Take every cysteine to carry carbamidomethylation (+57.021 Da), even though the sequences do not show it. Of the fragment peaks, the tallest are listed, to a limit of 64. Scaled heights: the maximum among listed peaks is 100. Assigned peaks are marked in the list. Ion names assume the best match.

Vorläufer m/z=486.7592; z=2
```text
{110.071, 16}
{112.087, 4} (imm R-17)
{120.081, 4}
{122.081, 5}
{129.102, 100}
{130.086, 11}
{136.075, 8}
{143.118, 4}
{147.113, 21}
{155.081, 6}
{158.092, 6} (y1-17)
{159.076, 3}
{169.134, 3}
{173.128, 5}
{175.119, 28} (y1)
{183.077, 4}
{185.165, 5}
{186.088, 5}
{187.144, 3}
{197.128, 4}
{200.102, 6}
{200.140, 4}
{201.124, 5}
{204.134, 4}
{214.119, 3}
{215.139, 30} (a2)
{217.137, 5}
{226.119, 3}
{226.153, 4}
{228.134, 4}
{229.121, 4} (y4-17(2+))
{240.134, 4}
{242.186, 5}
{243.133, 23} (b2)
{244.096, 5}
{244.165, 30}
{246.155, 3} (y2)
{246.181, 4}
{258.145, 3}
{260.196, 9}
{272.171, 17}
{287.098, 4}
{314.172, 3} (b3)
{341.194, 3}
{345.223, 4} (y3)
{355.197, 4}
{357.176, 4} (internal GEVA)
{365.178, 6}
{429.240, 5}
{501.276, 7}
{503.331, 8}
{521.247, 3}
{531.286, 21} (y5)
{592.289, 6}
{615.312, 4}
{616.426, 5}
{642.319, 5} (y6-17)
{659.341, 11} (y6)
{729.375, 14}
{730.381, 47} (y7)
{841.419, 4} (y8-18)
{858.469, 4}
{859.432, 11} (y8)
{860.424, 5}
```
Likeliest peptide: LEAQGEVAR (prob. 99%)
PTMs: none; Theoretical neutral mass: 971.5036 Da; Share of listed intensity explained: 34%; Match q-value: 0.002; Neutral mass: 971.504 Da; Order taken from the database: G5-E6

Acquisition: Ex vivo fecal microbiota cultured with drugs; proteins trypsin-digested; label-free nanoLC-MS/MS on C18 tip column, 1 h gradient, Orbitrap Exploris 480, DDA top-15 HCD. Experimental condition: organism: human gut metagenome; material: feces (ex vivo cultured gut microbiota). The protease here was trypsin. The instrument was Orbitrap Exploris 480, and the fragmentation method was HCD.